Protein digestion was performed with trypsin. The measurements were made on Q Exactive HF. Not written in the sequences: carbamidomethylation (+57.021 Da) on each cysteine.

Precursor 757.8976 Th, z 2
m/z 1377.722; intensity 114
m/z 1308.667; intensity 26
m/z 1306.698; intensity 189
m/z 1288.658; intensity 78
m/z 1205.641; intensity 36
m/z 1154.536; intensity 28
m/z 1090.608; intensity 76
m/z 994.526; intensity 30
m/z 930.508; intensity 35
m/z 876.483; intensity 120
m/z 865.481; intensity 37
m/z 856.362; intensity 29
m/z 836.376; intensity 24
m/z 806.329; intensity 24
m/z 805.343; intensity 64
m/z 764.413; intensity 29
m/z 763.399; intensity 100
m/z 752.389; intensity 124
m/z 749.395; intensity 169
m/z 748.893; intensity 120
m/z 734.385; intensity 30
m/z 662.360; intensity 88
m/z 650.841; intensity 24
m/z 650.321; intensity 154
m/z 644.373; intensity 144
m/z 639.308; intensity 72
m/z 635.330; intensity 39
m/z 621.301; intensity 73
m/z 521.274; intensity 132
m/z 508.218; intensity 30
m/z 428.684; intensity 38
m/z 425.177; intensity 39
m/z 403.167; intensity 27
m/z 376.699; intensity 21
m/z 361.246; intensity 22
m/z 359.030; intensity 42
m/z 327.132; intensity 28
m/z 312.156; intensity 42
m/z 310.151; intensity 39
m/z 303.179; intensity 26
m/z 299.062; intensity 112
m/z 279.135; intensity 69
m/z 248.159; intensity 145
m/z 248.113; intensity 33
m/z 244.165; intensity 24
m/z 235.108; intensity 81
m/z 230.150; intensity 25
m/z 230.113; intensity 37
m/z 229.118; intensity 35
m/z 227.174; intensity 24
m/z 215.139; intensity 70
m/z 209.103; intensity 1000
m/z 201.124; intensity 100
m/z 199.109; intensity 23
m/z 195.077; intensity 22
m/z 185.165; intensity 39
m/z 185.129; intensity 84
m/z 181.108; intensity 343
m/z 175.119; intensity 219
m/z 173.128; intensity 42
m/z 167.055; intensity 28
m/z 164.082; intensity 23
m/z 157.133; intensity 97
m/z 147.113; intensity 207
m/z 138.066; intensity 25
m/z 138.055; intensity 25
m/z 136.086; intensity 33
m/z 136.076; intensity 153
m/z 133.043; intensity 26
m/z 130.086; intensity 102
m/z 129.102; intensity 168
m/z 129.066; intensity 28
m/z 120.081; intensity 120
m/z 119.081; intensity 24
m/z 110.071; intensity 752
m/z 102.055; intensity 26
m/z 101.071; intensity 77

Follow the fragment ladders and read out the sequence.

The precursor ion at m/z 757.8976 carries charge 2+, so its neutral mass is 1513.781 Da.

For the y series, read from the C-terminus and start from water plus a proton (19.018):
y1 147.113: +128.095 = K
y2 248.159: +101.046 = T
y3 361.246: +113.087 = L/I
y4 521.274: +160.028 = C(+57.02)
y5 650.321: +129.047 = E
y6 763.399: +113.078 = L/I
y7 876.483: +113.084 = L/I
y9 1090.608: +214.125 = possibly L/I + T
y10 1205.641: +115.033 = D
y11 1306.698: +101.057 = T
y12 1377.722: +71.024 = A
From the last y ion up to MH+: 137.07 = H

With a proton (1.007) as the starting point, the b ladder from the N-terminus reads:
b2 209.103: +208.096 = possibly A + H
b3 310.151: +101.048 = T
b4 425.177: +115.026 = D
b6 639.308: +214.131 = possibly L/I + T
b7 752.389: +113.081 = L/I
b8 865.481: +113.092 = L/I
b9 994.526: +129.045 = E

These singly charged ions give only part of the sequence: HATD{214.131}LLECLTK. Leu and Ile weigh the same, so both are written L.

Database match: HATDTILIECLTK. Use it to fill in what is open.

214.131 Da is TI, whose residues add up to 214.132.
Its calculated mass is 1513.781 Da, and the precursor gives 1513.781.

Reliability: very strong
Fragment ions:
m/z 102.055: imm. E
m/z 110.071: imm. H
m/z 129.102: y1-H2O
m/z 130.086: y1-NH3
m/z 133.043: imm. C(cam)
m/z 147.113: y1
m/z 181.108: a2
m/z 209.103: b2
m/z 215.139: int TI
m/z 227.174: int IL
m/z 230.150: y2-H2O
m/z 248.159: y2
m/z 310.151: b3
m/z 361.246: y3
m/z 376.699: b7^2
m/z 403.167: int IEC
m/z 425.177: b4
m/z 508.218: b5-H2O
m/z 521.274: y4
m/z 621.301: b6-H2O
m/z 639.308: b6
m/z 650.321: y5
m/z 734.385: b7-H2O
m/z 748.893: p-H2O^2
m/z 749.395: p-H2O^2 iso1
m/z 752.389: b7
m/z 763.399: y6
m/z 865.481: b8
m/z 876.483: y7
m/z 994.526: b9
m/z 1090.608: y9
m/z 1154.536: b10
m/z 1205.641: y10
m/z 1306.698: y11
m/z 1377.722: y12